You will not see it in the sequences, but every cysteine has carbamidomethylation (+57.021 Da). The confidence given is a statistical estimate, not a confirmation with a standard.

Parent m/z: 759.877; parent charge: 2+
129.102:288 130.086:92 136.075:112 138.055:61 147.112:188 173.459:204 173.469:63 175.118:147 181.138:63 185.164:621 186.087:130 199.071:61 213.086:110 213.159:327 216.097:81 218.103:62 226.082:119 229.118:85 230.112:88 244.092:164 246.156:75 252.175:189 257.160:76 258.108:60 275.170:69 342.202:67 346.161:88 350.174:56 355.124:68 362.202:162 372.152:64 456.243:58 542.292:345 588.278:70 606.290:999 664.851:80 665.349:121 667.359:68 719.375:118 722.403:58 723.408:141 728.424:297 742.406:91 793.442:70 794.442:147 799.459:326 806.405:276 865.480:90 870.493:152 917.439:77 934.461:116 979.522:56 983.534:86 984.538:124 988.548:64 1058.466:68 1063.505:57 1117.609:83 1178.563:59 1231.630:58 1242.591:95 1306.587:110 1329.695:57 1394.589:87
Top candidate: LVENEQSLPM[+15.9949]SQK
P(correct): 99%
Next best: nothing close
PTMs: oxidation on M10 | Chemical formula: C63H107N17O24S | Monoisotopic mass: 1517.7396 Da | Matched intensity: 50% | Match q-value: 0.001 | Order not shown by the fragments: L1-V2, P9-M10
Identified fragments: y1-H2O = 129.102, y1-NH3 = 130.086, y1 = 147.112, a2 = 185.164, b2 = 213.159, y2-H2O = 257.160, y2 = 275.170, b3 = 342.202, y3 = 362.202, int. NEQ = 372.152, b4 = 456.243, y5-CH4SO = 542.292, y5-H2O = 588.278, y5 = 606.290, y6 = 719.375, y7-CH4SO = 742.406, y7 = 806.405, y8-NH3 = 917.439, y8 = 934.461, y9 = 1063.505, y11-CH4SO = 1242.591, y11 = 1306.587

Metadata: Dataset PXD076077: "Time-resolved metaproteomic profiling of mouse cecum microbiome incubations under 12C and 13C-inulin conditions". The protease here was trypsin. These are HCD spectra acquired on Orbitrap Fusion.